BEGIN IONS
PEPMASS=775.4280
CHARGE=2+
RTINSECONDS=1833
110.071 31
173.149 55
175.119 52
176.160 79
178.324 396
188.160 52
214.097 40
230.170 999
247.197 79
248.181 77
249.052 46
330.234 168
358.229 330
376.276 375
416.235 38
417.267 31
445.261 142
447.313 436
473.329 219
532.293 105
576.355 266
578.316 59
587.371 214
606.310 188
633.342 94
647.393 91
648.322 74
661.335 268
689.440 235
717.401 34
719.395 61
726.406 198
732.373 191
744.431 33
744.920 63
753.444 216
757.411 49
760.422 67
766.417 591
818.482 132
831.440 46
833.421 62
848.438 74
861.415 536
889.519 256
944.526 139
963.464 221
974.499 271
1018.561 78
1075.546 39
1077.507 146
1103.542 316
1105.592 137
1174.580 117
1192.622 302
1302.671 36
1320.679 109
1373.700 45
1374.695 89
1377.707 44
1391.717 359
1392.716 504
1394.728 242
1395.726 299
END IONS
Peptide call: (+229.16)-QSSEAEIQ(+0.98)AK(+229.16), 99%
PTMs: a TMT 6/10/11-plex tag on the N-terminus, deamidation on Q8 and a TMT 6/10/11-plex tag on K10 | Calculated mass: 1548.8401 Da | Precursor mass error: +0.9 ppm | Share of listed intensity explained: 57% | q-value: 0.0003 | Taxon: Mus musculus | Order not fixed by the main ion series: none
What each peak is:
230.170 cleaved tag
330.234 a1
358.229 b1
376.276 y1
417.267 a2
445.261 b2
447.313 y2
532.293 b3
576.355 y3
633.342 a4
661.335 b4
689.440 y4
732.373 b5
766.417 p-H2O(2+)
818.482 y5
833.421 a6
861.415 b6
889.519 y6
974.499 b7
1018.561 y7
1075.546 a8
1103.542 b8
1105.592 y8
1174.580 b9
1192.622 y9

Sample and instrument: Sampled organism(s): Mus musculus. Sample details: strain: C57BL/6J; material: quadriceps muscle; extract: TiO2 phosphopeptide enrichment (acetyl-lysine flow-through); sex: male; mixed groups: young, aged, aged + Corylin, pooled reference. Protease used: trypsin. Instrument | Orbitrap Fusion Lumos.